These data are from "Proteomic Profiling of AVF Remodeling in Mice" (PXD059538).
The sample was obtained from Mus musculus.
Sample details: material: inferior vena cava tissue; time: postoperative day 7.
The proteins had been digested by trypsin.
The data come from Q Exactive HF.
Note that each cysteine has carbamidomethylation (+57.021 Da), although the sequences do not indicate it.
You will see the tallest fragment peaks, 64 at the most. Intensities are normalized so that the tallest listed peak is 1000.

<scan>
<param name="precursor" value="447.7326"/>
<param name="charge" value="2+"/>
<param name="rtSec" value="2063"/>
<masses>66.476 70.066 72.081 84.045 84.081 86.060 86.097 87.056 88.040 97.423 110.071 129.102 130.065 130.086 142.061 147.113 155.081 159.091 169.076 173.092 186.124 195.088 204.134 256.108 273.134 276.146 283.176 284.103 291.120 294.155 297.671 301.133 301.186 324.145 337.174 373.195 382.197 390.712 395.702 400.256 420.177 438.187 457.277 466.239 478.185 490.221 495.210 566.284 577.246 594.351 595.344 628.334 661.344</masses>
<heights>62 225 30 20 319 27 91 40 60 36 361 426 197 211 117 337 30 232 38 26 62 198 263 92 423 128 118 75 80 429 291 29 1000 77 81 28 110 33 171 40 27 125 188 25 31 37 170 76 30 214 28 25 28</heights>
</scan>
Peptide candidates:
1. NWHGVPGK [secure, 99%]
Chemical formula: C41H59N13O10; Calculated mass: 893.4508 Da; Error: -0.2 ppm; Matched intensity: 78%; Cleavages seen: 7 of 7; Precursor neutral mass: 893.451 Da
Annotated peaks: 70.07 = imm. P, 72.08 = imm. V, 84.08 = imm. K-NH3, 87.06 = a1, 110.07 = imm. H, 129.10 = y1-H2O, 130.09 = y1-NH3, 147.11 = y1, 155.08 = internal-PG, 159.09 = imm. W, 186.12 = y2-H2O, 195.09 = internal-HG, 204.13 = y2, 273.13 = a2, 283.18 = y3-H2O, 284.10 = b2-NH3, 294.16 = internal-HGV, 297.67 = y6^2+, 301.13 = b2, 301.19 = y3, 324.15 = internal-WH, 382.20 = y7-NH3^2+, 390.71 = y7^2+, 400.26 = y4, 420.18 = b3-H2O, 438.19 = b3, 457.28 = y5, 478.19 = b4-NH3, 495.21 = b4, 577.25 = b5-NH3